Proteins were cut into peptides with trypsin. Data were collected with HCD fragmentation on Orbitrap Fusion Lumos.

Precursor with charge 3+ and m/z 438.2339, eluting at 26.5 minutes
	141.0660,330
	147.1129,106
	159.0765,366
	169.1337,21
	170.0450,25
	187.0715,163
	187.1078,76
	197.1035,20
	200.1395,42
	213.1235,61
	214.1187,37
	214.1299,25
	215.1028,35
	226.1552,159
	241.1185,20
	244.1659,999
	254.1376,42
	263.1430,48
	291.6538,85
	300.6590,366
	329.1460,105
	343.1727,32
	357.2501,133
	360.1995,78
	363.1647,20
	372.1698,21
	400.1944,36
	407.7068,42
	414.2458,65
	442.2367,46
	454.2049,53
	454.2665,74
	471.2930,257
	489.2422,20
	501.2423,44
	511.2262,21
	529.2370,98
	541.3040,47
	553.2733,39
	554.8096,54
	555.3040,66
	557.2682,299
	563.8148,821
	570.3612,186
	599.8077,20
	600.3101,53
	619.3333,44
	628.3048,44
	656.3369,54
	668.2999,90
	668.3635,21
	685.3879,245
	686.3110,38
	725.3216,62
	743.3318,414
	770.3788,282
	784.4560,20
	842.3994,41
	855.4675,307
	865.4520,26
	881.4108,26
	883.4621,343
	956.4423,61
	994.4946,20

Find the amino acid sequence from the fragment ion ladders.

Precursor m/z 438.2339, charge 3+, neutral mass 1311.680 Da.

y ions: C-terminus first, starting mass water plus a proton (19.018):
y1 147.1129: +128.0951 = K
y2 244.1659: +97.0530 = P
y3 357.2501: +113.0842 = L/I
y4 471.2930: +114.0429 = N
y5 570.3612: +99.0682 = V
y6 685.3879: +115.0267 = D
y7 784.4560: +99.0681 = V
From: last y ion; to: whole peptide (MH+); difference: 528.23 = an unread stretch

The b series goes from the N-terminus, and its starting value is a proton (1.007):
b ion 187.0715: +186.0642 = a gap that fits W, or A + D, or E + G (order open)
b ion 400.1944: +213.1229 = a gap that fits G + R, or N + V (order open)
b ion 529.2370: +129.0426 = E
b ion 628.3048: +99.0678 = V
b ion 743.3318: +115.0270 = D
b ion 842.3994: +99.0676 = V
b ion 956.4423: +114.0429 = N
Subtracting water and the last b ion from MH+: 338.23 = an unread stretch

Together the steps give {186.0642}{213.1229}EVDVNLPK, with each open stretch written as its mass. Mass does not tell L from I, so L stands for either.

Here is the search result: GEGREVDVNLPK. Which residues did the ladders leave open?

186.0642 = GE (calculated 186.064)
213.1229 = GR (calculated 213.123)
The whole peptide comes to 1311.678 Da, against 1311.680 measured.

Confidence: confident
Marked peaks: 147.1129 y1, 159.0765 a2, 187.0715 b2, 187.1078 internal-VD-CO, 214.1187 internal-VN, 214.1299 internal-GR, 215.1028 internal-VD, 226.1552 y2-H2O, 244.1659 y2, 329.1460 internal-DVN, 343.1727 internal-EGR, 357.2501 y3, 363.1647 b7-H2O++, 372.1698 b7++, 400.1944 b4, 454.2665 y4-NH3, 471.2930 y4, 501.2423 a5, 511.2262 b5-H2O, 529.2370 b5, 554.8096 y10-H2O++, 555.3040 y10-NH3++, 563.8148 y10++, 570.3612 y5, 600.3101 a6, 619.3333 y11-H2O++, 628.3048 b6, 668.3635 y6-NH3, 685.3879 y6, 725.3216 b7-H2O, 743.3318 b7, 784.4560 y7, 842.3994 b8, 956.4423 b9